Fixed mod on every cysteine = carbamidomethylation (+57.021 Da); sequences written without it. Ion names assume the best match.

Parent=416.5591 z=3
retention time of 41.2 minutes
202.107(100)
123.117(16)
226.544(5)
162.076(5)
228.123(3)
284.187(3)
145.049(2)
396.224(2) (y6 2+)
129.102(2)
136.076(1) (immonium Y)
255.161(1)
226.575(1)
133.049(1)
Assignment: LLDDPVKEYR 0.55
Measured neutral mass: 1246.655 Da

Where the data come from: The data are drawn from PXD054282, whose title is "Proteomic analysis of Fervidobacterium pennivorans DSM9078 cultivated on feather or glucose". Taxonomy: Fervidobacterium pennivorans DSM 9078. The peptides come from proteins digested with trypsin. Instrument: Orbitrap Exploris 480.